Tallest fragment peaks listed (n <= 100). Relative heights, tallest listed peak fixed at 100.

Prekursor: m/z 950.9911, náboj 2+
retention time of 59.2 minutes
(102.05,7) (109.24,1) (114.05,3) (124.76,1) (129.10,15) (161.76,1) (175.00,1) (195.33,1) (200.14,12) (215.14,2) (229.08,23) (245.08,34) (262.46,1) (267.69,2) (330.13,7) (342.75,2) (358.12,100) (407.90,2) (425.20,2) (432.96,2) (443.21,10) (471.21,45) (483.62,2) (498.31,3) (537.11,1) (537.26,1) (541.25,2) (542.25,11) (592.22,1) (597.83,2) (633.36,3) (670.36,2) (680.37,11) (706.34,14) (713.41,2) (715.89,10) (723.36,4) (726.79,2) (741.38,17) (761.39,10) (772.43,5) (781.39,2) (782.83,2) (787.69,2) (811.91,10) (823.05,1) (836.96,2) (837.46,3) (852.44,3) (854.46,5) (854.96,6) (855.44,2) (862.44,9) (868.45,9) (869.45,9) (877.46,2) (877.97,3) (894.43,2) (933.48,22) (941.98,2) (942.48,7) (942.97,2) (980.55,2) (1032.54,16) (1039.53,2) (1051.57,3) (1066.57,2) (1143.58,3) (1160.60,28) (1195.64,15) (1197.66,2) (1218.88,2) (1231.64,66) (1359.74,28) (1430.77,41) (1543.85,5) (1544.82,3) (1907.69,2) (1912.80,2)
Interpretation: (ac)-ADEIAKAQVARPGGDTIF
Match confidence: confident
Monoisotopic mass: 1899.9690 Da | Source protein: Adenosine 5'-monophosphoramidase HINT1 (HINT1, P49773) | Protein's organism: Homo sapiens | Order not shown by the fragments: P12-D15
Identified fragments:
706.34 → y7
862.44 → y8
933.48 → y9
1032.54 → y10
1160.60 → y11
1231.64 → y12
1359.74 → y13
680.37 → y13^2
1430.77 → y14
715.89 → y14^2
1543.85 → y15
772.43 → y15^2
114.05 → b1
229.08 → b2
358.12 → b3
471.21 → b4
542.25 → b5
741.38 → b7
1039.53 → b10
1195.64 → b11
761.39 → b15^2
811.91 → b16^2
868.45 → b17^2
1143.58 → y11-NH3
723.36 → b7-H2O
330.13 → a3
443.21 → a4
941.98 → prec-H2O^2
942.48 → prec-NH3^2
200.14 → int AK
215.14 → int TI
245.08 → int DE
102.05 → immonium E

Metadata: Sample origin: Homo sapiens. How were the ions fragmented? By HCD.